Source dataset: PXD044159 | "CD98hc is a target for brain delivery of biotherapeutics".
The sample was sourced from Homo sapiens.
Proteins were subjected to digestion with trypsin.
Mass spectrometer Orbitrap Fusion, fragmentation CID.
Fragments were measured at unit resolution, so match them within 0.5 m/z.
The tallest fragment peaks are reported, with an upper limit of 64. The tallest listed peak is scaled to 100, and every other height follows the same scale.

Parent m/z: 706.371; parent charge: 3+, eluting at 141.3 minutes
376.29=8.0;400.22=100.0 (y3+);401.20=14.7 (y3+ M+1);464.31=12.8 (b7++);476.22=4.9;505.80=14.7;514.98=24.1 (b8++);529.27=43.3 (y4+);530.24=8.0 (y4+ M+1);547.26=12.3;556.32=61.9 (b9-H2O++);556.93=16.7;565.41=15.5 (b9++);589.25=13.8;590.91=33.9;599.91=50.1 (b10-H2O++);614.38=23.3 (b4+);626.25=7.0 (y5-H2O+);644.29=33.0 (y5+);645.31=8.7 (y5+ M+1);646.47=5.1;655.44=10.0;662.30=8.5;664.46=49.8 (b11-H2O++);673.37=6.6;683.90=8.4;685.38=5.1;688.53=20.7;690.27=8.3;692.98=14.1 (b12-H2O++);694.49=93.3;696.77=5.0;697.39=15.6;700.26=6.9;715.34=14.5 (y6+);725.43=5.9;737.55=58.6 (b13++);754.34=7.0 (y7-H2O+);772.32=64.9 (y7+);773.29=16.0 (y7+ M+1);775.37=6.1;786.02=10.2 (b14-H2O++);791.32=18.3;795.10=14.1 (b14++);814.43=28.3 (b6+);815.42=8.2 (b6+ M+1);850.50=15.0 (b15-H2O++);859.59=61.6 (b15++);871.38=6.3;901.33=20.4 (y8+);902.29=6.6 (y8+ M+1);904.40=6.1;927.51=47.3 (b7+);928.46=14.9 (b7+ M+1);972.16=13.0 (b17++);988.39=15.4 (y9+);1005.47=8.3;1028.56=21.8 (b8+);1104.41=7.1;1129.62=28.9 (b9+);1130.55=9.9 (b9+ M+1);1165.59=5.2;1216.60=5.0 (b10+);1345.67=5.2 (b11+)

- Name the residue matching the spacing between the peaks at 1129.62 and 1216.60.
  The distance between the peaks is 86.98, which fits the residue mass of serine (S), 87.03.

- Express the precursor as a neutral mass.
  The neutral mass is 2116.091 Da, from (m/z − 1.00728) × 3.

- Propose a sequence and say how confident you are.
  (tmt)-DGLVSLLTTSEGADEPQR 99%